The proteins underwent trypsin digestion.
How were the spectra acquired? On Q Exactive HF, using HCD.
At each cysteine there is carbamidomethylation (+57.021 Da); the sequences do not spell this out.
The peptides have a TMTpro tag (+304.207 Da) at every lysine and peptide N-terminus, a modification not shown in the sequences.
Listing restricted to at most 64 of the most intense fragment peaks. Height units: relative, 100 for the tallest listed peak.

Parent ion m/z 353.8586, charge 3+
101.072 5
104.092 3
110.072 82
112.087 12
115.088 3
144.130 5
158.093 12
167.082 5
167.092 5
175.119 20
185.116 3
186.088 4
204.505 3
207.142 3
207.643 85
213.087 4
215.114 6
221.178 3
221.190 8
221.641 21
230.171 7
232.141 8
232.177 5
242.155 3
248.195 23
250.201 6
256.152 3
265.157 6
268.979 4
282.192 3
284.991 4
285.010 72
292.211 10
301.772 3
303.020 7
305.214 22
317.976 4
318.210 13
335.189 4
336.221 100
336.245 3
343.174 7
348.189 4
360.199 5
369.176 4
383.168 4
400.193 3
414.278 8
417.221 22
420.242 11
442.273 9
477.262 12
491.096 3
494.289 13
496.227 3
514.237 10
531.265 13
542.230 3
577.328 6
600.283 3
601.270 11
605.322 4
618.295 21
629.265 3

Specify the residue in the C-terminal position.
R = arginine.

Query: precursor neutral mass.
The expression (m/z − 1.00728) × 3 evaluates to 1058.554 Da.

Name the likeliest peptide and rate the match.
HSNGQGR
ID confidence: very strong

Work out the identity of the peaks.
101.07: imm(Q)
110.07: imm(H)
112.09: imm(R-17)
158.09: y1-17
175.12: y1
215.11: y2-17
221.64: b1^2
232.14: y2
256.15: b2-18^2
265.16: b2^2
305.21: tag ion
343.17: y3-17
360.20: y3
400.19: y4-17
414.28: a1
417.22: y4
442.27: b1
514.24: y5-17
531.27: y5
600.28: y6-18
601.27: y6-17
618.30: y6

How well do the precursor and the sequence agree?
The calculated m/z is 353.8587, so the error is -0.2 ppm.

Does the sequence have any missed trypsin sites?
Missed cleavages: none.